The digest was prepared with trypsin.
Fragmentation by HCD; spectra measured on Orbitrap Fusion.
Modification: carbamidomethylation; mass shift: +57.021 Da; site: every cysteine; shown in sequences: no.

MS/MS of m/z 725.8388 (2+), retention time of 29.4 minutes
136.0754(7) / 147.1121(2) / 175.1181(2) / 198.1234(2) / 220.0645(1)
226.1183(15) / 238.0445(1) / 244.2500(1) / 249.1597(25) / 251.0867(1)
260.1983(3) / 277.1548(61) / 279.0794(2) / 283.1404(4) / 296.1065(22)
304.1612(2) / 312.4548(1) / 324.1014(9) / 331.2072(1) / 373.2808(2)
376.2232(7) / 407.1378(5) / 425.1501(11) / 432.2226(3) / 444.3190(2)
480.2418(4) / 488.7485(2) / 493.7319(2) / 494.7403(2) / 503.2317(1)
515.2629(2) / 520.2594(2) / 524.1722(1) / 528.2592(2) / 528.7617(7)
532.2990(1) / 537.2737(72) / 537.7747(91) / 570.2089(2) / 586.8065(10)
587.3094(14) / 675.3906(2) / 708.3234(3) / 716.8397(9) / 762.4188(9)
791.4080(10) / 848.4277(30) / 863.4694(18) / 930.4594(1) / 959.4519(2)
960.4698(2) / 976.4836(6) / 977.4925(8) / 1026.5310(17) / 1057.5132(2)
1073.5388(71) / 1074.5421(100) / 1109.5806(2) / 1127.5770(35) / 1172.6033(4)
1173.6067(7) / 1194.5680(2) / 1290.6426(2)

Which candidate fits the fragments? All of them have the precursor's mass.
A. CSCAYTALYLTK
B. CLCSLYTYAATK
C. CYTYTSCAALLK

CYTYTSCAALLK, labeled C.

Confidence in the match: 99%
Assigned peaks:
- y10, 1127.5770
- a2, 296.1065
- y8, 863.4694
- y9, 1026.5310
- b3, 425.1501
- y7, 762.4188
- precursor-H2O++, 716.8397
- b2, 324.1014
- immonium Y, 136.0754
- b3-H2O, 407.1378
- y2, 260.1983
- y10-H2O, 1109.5806
- y6, 675.3906
- y1, 147.1121
- y3, 373.2808
- y11, 1290.6426
- y4, 444.3190
- b4-H2O, 570.2089
Probably co-isolated: YLVPQGPYVQER/2 at m/z 724.88, with y1 175.1181, b2 277.1548, y2 304.1612, b3 376.2232, y3 432.2226, y6 791.4080, y7 848.4277, y8 976.4836, y9 1073.5388, y10 1172.6033